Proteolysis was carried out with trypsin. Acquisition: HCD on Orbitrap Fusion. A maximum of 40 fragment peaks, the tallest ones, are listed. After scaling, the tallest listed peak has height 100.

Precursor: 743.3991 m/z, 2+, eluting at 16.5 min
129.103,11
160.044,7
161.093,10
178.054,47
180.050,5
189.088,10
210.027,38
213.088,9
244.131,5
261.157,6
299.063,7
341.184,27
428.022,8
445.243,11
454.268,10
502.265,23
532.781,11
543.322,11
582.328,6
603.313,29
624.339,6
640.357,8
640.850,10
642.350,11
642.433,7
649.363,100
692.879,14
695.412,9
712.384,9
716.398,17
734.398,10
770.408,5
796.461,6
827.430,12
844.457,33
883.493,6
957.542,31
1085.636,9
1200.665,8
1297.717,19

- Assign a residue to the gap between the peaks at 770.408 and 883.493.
  A residue mass of 113.084, that of leucine or isoleucine (L/I), matches the observed gap of 113.085.

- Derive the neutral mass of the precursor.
  M = (m/z − 1.00728) × 2 = 1484.784 Da.

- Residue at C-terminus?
  Lysine [K].

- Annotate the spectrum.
  129.103: y_1-H2O, 161.093: a_2, 189.088: b_2, 213.088: PD internal, 244.131: y_2-NH3, 261.157: y_2, 341.184: PDK internal, 445.243: y_4, 454.268: PDKI internal, 502.265: y_5, 543.322: y_10++, 582.328: PDKIQ internal, 603.313: y_6, 624.339: b_6-H2O, 640.357: y_12-H2O++, 640.850: y_12-NH3++, 642.350: b_6, 649.363: y_12++, 692.879: y_13++, 695.412: PDKIQI internal, 716.398: y_7, 734.398: precursor-H2O++, 770.408: b_7, 827.430: y_8-NH3, 844.457: y_8, 883.493: b_8, 957.542: y_9, 1085.636: y_10, 1200.665: y_11, 1297.717: y_12

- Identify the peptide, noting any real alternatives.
  TSPDKIQITGPSNK - 0.99

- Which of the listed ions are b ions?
  b2, b6, b7 and b8.

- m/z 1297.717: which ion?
  Ion: y_12. m/z: 1297.717. Corresponds to the last 12 residues (PDKIQITGPSNK), charge 1+.

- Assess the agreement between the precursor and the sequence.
  Referenced to the computed m/z of 743.3990, the error is +0.1 ppm.

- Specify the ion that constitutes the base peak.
  m/z: 649.363 | Ion: y_12++ | Description: the last 12 residues (PDKIQITGPSNK), charge 2+